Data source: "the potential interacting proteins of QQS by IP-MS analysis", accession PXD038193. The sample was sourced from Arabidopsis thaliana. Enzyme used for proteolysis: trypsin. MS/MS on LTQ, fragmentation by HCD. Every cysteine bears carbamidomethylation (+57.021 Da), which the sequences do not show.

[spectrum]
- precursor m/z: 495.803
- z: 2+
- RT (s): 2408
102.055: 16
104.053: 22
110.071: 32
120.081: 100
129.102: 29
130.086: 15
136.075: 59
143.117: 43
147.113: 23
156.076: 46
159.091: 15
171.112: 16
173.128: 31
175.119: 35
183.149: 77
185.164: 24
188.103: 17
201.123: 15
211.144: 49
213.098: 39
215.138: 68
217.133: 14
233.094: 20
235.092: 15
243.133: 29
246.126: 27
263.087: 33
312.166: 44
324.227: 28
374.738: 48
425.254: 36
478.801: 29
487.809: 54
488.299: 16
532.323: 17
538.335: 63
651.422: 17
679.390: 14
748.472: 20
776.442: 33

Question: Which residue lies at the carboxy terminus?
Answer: Histidine (H)

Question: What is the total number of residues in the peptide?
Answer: Its length is 9 residues.

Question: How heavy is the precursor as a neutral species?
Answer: 989.591 Da, which is the difference m/z − 1.00728 multiplied by 2.

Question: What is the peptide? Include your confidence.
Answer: LEPIIIVGH
Confidence: very high
Competing matches: none found

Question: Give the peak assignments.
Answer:
- 215.138: a2
- 538.335: y5
- 374.738: y7(2+)
- 156.076: y1
- 312.166: y3
- 213.098: y2
- 425.254: y4
- 110.071: imm H
- 243.133: b2
- 324.227: internal-PII
- 748.472: y7
- 651.422: y6
- 102.055: imm E

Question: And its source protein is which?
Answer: Calcium-dependent lipid-binding family protein (At1g48090, A0A1P8AMQ1), residues 1848 to 1856 (other genes whose proteins hold it: 6).